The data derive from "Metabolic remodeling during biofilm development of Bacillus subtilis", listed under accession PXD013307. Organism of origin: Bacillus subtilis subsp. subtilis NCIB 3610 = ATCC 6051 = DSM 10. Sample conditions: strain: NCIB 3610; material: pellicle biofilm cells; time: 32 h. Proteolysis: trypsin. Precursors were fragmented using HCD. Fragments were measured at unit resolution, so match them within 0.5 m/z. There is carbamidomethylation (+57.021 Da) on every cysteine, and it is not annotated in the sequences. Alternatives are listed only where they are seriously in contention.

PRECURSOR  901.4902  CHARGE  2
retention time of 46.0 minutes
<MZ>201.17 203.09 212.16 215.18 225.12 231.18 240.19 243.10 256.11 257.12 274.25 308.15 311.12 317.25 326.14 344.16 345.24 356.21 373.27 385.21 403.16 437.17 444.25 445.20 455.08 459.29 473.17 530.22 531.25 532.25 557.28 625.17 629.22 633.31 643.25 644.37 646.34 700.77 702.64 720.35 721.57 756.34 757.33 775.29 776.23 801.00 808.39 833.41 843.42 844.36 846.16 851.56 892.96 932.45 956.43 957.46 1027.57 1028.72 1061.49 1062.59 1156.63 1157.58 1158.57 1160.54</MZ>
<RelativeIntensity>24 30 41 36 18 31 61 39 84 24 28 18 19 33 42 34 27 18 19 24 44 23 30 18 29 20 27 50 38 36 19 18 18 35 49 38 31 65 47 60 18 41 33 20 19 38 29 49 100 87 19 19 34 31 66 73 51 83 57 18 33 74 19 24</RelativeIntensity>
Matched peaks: y8 (843.42) | b3-H2O (256.11) | y9 (956.43) | y10 (1027.57) | y5 (530.22) | y6 (643.25) | b4 (403.16) | y7 (756.34) | y11 (1156.63) | b6 (646.34) | b2 (203.09) | b3 (274.25) | b4-H2O (385.21) | y4 (459.29) | b7 (775.29) | b8 (846.16) | y6-H2O (625.17) | b6-NH3 (629.22)
Interpretation: TTAEKDEALSLIANGLR, 0.99
Theoretical neutral mass: 1800.9581 Da
Intensity explained: 30%
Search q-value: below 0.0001
Protein match: Gamma-glutamyl phosphate reductase (proA, P39821)
Organism: Bacillus subtilis